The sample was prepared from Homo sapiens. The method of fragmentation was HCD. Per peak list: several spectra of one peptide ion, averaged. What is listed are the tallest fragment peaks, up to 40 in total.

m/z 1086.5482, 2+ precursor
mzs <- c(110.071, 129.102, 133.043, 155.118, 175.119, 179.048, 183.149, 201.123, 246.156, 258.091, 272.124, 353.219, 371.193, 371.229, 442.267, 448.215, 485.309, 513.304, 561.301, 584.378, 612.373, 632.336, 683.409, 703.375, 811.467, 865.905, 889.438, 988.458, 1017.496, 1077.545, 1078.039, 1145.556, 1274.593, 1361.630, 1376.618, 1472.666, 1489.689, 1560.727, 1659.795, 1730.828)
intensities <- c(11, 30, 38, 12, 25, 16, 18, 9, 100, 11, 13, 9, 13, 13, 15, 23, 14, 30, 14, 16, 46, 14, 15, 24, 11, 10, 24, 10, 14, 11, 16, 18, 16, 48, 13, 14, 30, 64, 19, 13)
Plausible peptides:
1. KLEAAVAQSEQQGEAALSDAR [0.99]
Chemical formula: C89H150N28O35; Theoretical neutral mass: 2171.0818 Da; Order not fixed by the main ion series: K1-E3, G13-E14, S18-D19
Peak assignments: y1 at 175.119 | internal LS at 201.123 | y2 at 246.156 | internal EAA at 272.124 | b3-H2O at 353.219 | internal EAAV at 371.193 | b3 at 371.229 | b4 at 442.267 | y4 at 448.215 | a5 at 485.309 | b5 at 513.304 | y5 at 561.301 | a6 at 584.378 | b6 at 612.373 | y6 at 632.336 | b7 at 683.409 | y7 at 703.375 | b8 at 811.467 | y9 at 889.438 | y10 at 1017.496 | prec-H2O 2+ at 1077.545 | prec-NH3 2+ at 1078.039 | y11 at 1145.556 | y12 at 1274.593 | y13 at 1361.630 | y14-NH3 at 1472.666 | y14 at 1489.689 | y15 at 1560.727 | y16 at 1659.795 | y17 at 1730.828